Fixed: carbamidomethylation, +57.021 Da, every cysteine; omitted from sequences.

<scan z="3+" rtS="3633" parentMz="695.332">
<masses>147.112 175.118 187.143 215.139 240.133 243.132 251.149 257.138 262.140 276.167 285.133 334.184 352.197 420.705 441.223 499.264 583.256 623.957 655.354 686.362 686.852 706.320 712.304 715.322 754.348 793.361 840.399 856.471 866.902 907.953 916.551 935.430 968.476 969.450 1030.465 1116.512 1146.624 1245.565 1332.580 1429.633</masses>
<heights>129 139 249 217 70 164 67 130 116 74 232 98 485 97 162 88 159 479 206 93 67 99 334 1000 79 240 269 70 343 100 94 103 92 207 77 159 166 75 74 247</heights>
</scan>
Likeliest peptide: TLHFGVPSEFEKECFTR
Estimated confidence: high, 99%
Elemental formula: C94H138N24O28S; Calculated mass: 2082.9833 Da; Measured neutral mass: 2082.974 Da
Peak identities:
175.118 y1
276.167 y2
583.256 y4
712.304 y5
840.399 y6
420.705 y6++
969.450 y7
1116.512 y8
1245.565 y9
1332.580 y10
1429.633 y11
715.322 y11++
793.361 y13++
866.902 y14++
935.430 y15++
623.957 y15+++
215.139 b2
352.197 b3
499.264 b4
655.354 b6
968.476 b9
686.852 b12++
706.320 y11-H2O++
334.184 b3-H2O
187.143 a2
251.149 int. LH
257.138 int. HF-CO
285.133 int. HF
441.223 int. HFGV

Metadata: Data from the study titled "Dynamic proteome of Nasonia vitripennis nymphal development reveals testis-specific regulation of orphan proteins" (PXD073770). Species sampled: Nasonia vitripennis. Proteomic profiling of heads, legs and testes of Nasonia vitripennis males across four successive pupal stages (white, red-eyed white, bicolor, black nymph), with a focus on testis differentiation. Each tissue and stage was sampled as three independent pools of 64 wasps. Enzyme: trypsin. Analysis was carried out on Q Exactive HF.